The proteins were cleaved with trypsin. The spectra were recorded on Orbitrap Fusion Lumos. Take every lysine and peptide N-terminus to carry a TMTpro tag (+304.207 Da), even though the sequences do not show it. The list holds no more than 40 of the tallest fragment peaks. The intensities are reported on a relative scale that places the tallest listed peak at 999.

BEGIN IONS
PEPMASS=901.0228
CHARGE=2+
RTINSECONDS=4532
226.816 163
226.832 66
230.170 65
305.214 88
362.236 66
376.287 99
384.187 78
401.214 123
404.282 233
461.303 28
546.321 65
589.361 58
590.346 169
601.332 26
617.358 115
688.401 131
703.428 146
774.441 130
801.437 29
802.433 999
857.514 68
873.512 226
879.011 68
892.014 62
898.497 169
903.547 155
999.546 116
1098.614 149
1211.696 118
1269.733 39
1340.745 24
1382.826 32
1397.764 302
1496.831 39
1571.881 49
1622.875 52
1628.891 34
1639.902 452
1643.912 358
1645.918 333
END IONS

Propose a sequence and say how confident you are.
VGEIVTPISSIPER (0.99)

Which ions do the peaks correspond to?
305.21 intact tag, 376.29 a1, 384.19 y3-NH3, 401.21 y3, 404.28 b1, 461.30 b2, 590.35 b3, 601.33 y5, 703.43 b4, 892.01 precursor-H2O++, 898.50 y8, 903.55 b6, 999.55 y9, 1098.61 y10, 1211.70 y11, 1269.73 b10-H2O, 1340.75 y12, 1382.83 b11-H2O, 1397.76 y13

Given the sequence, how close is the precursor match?
The theoretical m/z is 901.0232, which gives an error of -0.4 ppm.

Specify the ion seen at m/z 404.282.
The m/z 404.282 peak is b1, meaning the first residue (V), charge 1+.

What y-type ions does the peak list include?
y3, y5, y8, y9, y10, y11, y12 and y13.